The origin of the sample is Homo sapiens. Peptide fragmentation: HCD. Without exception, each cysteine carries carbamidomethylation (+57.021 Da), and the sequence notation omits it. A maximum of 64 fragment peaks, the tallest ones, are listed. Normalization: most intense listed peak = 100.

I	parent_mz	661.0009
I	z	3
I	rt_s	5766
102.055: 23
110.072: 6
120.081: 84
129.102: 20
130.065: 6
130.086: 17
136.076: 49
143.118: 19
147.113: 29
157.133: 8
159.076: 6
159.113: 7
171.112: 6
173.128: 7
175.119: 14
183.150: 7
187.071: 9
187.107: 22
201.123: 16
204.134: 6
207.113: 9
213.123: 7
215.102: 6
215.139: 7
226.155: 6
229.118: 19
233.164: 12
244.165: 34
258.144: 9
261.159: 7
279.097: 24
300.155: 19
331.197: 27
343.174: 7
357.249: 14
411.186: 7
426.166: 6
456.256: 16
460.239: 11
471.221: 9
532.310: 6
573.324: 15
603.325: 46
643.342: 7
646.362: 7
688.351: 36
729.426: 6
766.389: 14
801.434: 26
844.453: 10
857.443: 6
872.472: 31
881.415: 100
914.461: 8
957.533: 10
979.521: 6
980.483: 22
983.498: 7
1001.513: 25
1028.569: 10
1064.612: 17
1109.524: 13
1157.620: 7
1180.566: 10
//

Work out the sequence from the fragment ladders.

Neutral mass 1979.981 Da (precursor m/z 661.0009, 3+).

Take water plus a proton (19.018) as the start and read the y series from the C-terminus:
y1 147.113: +128.095 = K
y2 244.165: +97.052 = P
y3 331.197: +87.032 = S
y4 460.239: +129.042 = E
y5 573.324: +113.085 = L/I
y6 688.351: +115.027 = D
y7 801.434: +113.083 = L/I
y8 872.472: +71.038 = A
y9 1001.513: +129.041 = E
The last y ion falls 979.48 short of MH+, which corresponds to a gap of unknown composition

The b-ion series, read from the N-terminus, with a start of 1.007 (one proton):
b(n) 343.174: +342.167 = a gap that may be R + W (this step gives no order)
b(n) 456.256: +113.082 = L/I
b(n) 603.325: +147.069 = F
b(n) 766.389: +163.064 = Y
b(n) 881.415: +115.026 = D
b(n) 980.483: +99.068 = V
b(n) 1109.524: +129.041 = E
b(n) 1180.566: +71.042 = A

These singly charged ions give only part of the sequence: <342.167>LFYDVEALDLESPK. Read L as L or I.

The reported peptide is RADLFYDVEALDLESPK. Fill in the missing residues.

342.167: RAD, 342.165 by calculation
Total: 1979.984 Da calculated, 1979.981 Da from the precursor.

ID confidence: 99%
Explained peaks: imm E = 102.055; imm F = 120.081; y1-H2O = 129.102; y1-NH3 = 130.086; imm Y = 136.076; y1 = 147.113; AD-CO internal = 159.076; AD internal = 187.071; DV-CO internal = 187.107; DL-CO internal = 201.123; DV internal = 215.102; y2-H2O = 226.155; DL internal = 229.118; LF-CO internal = 233.164; y2 = 244.165; LF internal = 261.159; YD internal = 279.097; ADL internal = 300.155; y3 = 331.197; b3 = 343.174; FYD internal = 426.166; b4 = 456.256; y4 = 460.239; y5 = 573.324; b5 = 603.325; y6 = 688.351; b6 = 766.389; y7 = 801.434; y8 = 872.472; b7 = 881.415; b8 = 980.483; y9-H2O = 983.498; y9 = 1001.513; b9 = 1109.524; b10 = 1180.566